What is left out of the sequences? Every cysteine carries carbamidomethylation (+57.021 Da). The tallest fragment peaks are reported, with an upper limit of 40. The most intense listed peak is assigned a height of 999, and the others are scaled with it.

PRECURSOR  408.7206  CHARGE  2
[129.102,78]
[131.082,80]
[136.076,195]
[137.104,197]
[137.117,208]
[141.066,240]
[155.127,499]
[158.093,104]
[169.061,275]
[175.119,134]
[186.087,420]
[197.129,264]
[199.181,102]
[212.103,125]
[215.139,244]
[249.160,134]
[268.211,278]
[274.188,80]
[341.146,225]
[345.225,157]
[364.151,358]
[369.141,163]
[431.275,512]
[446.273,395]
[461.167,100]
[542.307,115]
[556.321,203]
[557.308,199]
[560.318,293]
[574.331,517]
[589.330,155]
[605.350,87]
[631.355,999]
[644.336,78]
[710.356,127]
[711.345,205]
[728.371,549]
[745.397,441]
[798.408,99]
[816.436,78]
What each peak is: 155.127 (y1) | 268.211 (y2) | 431.275 (y3) | 560.318 (y4) | 631.355 (y5) | 745.397 (y6) | 186.087 (b2) | 137.117 (y1-H2O) | 542.307 (y4-H2O) | 728.371 (y6-NH3) | 169.061 (b2-NH3) | 369.141 (b4-NH3) | 158.093 (a2) | 816.436 (prec) | 364.151 (AEY internal) | 136.076 (Imm-Y)
Sequences that fit:
* ANAEYIK[+8.0142]	almost certain, 99%
Mods: a heavy SILAC label on K7
Calculated mass: 815.4269 Da
Mass error: -0.3 ppm
Share of listed intensity explained: 56%
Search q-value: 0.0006
Observed mass: 815.427 Da

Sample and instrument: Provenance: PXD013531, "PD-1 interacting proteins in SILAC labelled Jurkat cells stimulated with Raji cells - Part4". The sample material stems from Homo sapiens. Conditions of this sample: strain: Jurkat T cells with heavy-labelled Raji B cells; material: PD-1-OST affinity-purified complexes from cell lysate; extract: Strep-Tactin affinity purification. Peptides were generated by digestion with trypsin. The spectra were recorded on Orbitrap Fusion Lumos. The software merged each recognised isotope cluster into one peak at charge 1.